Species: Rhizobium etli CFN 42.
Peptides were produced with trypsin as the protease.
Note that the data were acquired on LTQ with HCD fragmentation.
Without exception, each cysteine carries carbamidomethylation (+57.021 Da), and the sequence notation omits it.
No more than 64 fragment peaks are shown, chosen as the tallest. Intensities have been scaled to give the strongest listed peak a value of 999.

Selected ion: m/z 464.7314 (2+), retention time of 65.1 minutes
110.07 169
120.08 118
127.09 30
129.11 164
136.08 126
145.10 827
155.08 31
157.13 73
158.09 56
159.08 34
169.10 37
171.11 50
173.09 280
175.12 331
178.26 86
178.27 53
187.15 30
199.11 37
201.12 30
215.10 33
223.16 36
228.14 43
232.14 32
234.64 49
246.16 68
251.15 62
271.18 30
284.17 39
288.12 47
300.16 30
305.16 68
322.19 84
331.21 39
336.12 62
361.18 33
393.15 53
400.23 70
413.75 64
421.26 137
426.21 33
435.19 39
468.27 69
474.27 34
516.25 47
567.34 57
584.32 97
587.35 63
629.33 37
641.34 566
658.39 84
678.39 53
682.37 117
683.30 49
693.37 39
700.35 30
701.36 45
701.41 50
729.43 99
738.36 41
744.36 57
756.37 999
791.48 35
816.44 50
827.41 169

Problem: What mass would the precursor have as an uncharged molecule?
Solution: Subtract 1.00728 from the m/z and multiply the result by 2: 927.448 Da.

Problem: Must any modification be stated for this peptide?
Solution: No.

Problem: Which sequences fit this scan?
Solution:
#1 TADGYVFR | 99%

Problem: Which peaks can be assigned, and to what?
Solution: 175.12 is y1 | 322.19 is y2 | 421.26 is y3 | 584.32 is y4 | 641.34 is y5 | 756.37 is y6 | 827.41 is y7 | 173.09 is b2 | 288.12 is b3 | 158.09 is y1-NH3 | 305.16 is y2-NH3 | 738.36 is y6-H2O | 155.08 is b2-H2O | 145.10 is a2 | 336.12 is int(DGY) | 435.19 is int(DGYV) | 120.08 is imm(F) | 136.08 is imm(Y)
Another precursor seems to contribute: AIDLPEDR/2 at m/z 464.74, with 300.16 is b3 | 516.25 is y4 | 629.33 is y5 | 744.36 is y6